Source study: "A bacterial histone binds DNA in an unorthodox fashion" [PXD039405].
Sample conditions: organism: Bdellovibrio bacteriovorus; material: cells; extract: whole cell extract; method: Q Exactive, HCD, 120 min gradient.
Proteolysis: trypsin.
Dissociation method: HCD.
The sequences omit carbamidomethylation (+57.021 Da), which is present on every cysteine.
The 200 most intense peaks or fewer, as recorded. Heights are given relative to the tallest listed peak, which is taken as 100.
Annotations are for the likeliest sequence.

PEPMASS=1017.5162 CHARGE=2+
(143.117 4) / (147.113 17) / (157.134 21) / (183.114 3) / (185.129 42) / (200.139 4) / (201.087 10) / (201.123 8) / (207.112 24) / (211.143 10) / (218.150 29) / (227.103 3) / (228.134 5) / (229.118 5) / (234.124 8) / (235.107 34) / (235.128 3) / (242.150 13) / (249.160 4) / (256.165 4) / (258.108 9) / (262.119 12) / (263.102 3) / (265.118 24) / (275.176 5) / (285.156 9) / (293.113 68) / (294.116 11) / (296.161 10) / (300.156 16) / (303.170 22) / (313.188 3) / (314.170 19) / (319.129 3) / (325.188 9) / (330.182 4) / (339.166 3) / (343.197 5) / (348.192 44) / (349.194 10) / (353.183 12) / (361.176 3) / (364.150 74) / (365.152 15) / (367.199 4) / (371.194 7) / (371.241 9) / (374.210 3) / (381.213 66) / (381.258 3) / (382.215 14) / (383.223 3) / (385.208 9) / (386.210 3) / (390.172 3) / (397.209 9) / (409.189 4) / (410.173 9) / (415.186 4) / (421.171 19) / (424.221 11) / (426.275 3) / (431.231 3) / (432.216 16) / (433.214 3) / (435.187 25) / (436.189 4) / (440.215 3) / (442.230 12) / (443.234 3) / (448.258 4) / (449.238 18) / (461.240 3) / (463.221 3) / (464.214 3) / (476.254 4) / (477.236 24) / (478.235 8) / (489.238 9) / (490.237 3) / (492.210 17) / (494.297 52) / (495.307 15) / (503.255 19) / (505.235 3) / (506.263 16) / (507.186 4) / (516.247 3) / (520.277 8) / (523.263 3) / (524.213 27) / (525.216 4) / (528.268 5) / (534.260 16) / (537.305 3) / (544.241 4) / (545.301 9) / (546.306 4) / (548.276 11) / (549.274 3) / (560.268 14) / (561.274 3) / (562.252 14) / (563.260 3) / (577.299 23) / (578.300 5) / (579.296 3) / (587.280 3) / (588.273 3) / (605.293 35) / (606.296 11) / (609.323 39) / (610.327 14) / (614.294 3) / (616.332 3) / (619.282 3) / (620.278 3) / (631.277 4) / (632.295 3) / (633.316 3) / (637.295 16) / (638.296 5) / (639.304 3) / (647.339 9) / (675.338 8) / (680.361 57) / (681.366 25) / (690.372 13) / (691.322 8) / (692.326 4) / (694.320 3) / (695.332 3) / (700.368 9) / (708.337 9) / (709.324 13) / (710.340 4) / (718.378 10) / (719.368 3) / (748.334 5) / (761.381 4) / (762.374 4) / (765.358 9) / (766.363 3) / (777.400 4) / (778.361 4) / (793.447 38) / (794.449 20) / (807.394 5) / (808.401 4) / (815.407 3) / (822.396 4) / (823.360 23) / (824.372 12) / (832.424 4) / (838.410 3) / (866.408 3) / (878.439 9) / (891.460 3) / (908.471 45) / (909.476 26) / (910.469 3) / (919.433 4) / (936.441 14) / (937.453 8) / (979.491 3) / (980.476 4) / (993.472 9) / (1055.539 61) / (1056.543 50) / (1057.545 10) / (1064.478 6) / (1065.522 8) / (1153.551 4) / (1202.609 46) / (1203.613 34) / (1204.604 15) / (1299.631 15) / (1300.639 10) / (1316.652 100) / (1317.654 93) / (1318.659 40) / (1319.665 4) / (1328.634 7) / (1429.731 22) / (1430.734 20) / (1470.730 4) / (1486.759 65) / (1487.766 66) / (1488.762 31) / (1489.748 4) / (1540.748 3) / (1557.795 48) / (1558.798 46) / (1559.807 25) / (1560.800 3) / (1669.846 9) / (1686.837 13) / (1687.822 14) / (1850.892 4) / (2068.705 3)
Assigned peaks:
- 147.113: y1
- 157.134: a2
- 185.129: b2
- 200.139: y2-H2O
- 201.087: internal-EA
- 201.123: y2-NH3
- 207.112: internal-AY-CO
- 218.150: y2
- 228.134: internal-IN
- 229.118: internal-DI
- 234.124: internal-NF-CO
- 235.107: internal-AY
- 235.128: internal-NF-CO iso1
- 242.150: internal-AGI
- 258.108: internal-EAG
- 262.119: internal-NF
- 263.102: internal-FD
- 265.118: internal-YE-CO
- 285.156: internal-GIN
- 293.113: internal-YE
- 294.116: internal-YE iso1
- 300.156: internal-DIA
- 330.182: b3-H2O
- 348.192: b3
- 349.194: b3 iso1
- 364.150: internal-AYE
- 365.152: internal-AYE iso1
- 371.194: internal-EAGI
- 381.213: y3
- 382.215: y3 iso1
- 409.189: internal-NFF
- 410.173: internal-FFD
- 415.186: internal-DIAD
- 421.171: internal-YEAG
- 435.187: internal-AYEA
- 436.189: internal-AYEA iso1
- 449.238: a4
- 463.221: internal-ADIY
- 477.236: b4
- 478.235: b4 iso1
- 494.297: y4
- 520.277: a5
- 524.213: internal-NFFD
- 525.216: internal-NFFD iso1
- 548.276: b5
- 549.274: b5 iso1
- 577.299: a6
- 578.300: a6 iso1
- 587.280: b6-H2O
- 605.293: b6
- 606.296: b6 iso1
- 609.323: y5
- 610.327: y5 iso1
- 680.361: y6
- 681.366: y6 iso1
- 700.368: b7-H2O
- 718.378: b7
- 793.447: y7
- 794.449: y7 iso1
- 832.424: b8
- 908.471: y8
- 909.476: y8 iso1
- 979.491: b9
- 1055.539: y9
- 1056.543: y9 iso1
- 1057.545: y9 iso2
- 1202.609: y10
- 1203.613: y10 iso1
- 1299.631: y11-NH3
- 1300.639: y11-NH3 iso1
- 1316.652: y11
- 1317.654: y11 iso1
- 1318.659: y11 iso2
- 1319.665: y11 iso3
- 1429.731: y12
- 1430.734: y12 iso1
- 1486.759: y13
- 1487.766: y13 iso1
- 1488.762: y13 iso2
- 1557.795: y14
- 1558.798: y14 iso1
- 1559.807: y14 iso2
- 1560.800: y14 iso3
- 1686.837: y15
Candidate peptides: {"LAYEAGINFFDIADIYAK": 0.99}
Monoisotopic mass: 2033.0146 Da
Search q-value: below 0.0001